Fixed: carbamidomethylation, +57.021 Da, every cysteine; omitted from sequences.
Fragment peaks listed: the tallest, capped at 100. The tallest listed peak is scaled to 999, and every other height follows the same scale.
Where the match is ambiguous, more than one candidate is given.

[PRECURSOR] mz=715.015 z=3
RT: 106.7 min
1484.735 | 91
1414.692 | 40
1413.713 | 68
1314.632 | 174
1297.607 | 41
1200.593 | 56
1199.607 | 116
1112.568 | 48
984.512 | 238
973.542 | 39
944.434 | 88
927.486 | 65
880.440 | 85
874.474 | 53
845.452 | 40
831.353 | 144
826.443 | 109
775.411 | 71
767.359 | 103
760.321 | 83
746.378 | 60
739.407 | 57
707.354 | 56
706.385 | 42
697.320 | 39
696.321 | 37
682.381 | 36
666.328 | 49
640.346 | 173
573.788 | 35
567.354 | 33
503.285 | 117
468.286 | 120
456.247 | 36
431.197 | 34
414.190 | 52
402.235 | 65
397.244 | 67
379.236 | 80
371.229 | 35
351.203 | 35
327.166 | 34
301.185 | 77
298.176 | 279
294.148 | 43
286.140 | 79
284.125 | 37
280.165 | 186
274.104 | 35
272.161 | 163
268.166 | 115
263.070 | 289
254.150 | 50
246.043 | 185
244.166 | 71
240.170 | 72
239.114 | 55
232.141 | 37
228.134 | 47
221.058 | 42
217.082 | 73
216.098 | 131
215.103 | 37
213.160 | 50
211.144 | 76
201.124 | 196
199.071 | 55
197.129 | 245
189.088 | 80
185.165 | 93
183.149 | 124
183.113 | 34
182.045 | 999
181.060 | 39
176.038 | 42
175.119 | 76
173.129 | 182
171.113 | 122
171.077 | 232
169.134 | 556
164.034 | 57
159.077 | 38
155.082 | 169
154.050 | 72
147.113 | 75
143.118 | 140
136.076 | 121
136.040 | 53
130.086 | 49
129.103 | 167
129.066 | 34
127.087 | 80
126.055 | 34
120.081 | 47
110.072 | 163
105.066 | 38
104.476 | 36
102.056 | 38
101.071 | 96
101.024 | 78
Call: DM(+15.99)PVTVAVDSQGTSVHTTGPK 99%
PTMs: oxidation on M2
Chemical formula: C89H147N25O34S
Theoretical neutral mass: 2142.0263 Da
Share of listed intensity explained: 37%
Bond coverage: 16 of 20
Source protein: Fumarate hydratase class I (L490_3902, A0ABR4RAP3)
Position in protein: 492-512
Organism: Bordetella bronchiseptica
Precursor neutral mass: 2142.023 Da
Residues the ladder does not order: D1-M2, P3-V6
What each peak is:
y1 +K: 147.113
y2 +P: 244.166
y3 +G: 301.185
y4 +T: 402.235
y5 +T: 503.285
y6 +H: 640.346
y7 +V: 739.407
y8 +S: 826.443
y9 +T: 927.486
y10 +G: 984.512
y11 +Q: 1112.568
y12 +S: 1199.607
y13 +D: 1314.632
y14 +V: 1413.713
y14++: 707.354
y15 +A: 1484.735
b2 +DM(+15.99): 263.070
b9: 944.434
y1-H2O: 129.103
y1-NH3: 130.086
y13-NH3: 1297.607
b2-CH4SO: 199.071
b9-CH4SO: 880.440
int(TVA-H2O): 254.150
int(TVA): 272.161
int(PVT-H2O): 280.165
int(AVD): 286.140
int(PVT): 298.176
int(VTVA): 371.229
int(PVTV): 397.244
int(PVTVA): 468.286
int(PVTVAV): 567.354
immonium Q: 101.071
immonium H: 110.072

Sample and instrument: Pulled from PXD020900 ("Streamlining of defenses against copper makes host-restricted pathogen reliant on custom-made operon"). The origin of the sample is Bordetella bronchiseptica. Sample details: material: cells; medium: Stainer-Scholte medium. Digestion of the proteins employed trypsin. Instrument for these spectra: Q Exactive.